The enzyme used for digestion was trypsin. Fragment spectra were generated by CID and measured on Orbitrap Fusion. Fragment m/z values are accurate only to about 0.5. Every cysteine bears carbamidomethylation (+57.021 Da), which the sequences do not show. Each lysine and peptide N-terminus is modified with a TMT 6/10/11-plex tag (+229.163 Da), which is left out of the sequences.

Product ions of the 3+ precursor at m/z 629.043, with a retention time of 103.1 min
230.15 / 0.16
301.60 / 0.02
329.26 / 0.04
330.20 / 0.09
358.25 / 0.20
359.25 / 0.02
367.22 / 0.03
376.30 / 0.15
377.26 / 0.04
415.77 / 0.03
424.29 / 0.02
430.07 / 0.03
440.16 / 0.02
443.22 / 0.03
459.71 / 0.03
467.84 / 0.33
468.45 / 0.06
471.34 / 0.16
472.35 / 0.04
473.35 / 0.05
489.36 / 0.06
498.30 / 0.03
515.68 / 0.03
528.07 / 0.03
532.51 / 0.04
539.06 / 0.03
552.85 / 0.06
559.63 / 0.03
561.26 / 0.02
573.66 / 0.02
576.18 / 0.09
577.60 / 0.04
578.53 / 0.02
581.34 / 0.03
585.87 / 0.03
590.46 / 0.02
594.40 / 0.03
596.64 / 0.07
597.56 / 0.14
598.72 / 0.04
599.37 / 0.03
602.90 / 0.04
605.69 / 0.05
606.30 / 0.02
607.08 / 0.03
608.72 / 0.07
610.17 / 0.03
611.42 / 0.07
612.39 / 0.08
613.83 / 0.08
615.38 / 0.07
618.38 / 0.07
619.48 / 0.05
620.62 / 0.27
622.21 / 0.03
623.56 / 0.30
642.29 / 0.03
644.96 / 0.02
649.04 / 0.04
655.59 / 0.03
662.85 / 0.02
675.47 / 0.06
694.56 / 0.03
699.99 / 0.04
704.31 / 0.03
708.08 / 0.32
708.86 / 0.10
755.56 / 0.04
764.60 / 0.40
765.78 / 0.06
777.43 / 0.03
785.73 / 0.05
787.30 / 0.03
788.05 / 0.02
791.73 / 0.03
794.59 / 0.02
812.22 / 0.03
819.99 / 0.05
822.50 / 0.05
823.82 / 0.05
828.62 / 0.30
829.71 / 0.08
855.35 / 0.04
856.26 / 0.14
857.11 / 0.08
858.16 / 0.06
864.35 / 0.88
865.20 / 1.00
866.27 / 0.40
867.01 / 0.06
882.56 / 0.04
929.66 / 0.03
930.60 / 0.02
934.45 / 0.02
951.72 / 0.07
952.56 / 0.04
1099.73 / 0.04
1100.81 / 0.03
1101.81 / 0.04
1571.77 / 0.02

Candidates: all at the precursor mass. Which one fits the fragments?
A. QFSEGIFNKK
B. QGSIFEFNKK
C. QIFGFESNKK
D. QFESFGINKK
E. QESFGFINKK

The answer is QIFGFESNKK, option C.

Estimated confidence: very strong
Fragment ions: 330.20 (a1); 358.25 (b1); 376.30 (y1); 377.26 (y1 iso1); 471.34 (b2); 472.35 (b2 iso1); 532.51 (y5++); 590.46 (a3); 618.38 (b3); 675.47 (b4); 708.08 (y8++); 764.60 (y9++); 822.50 (b5)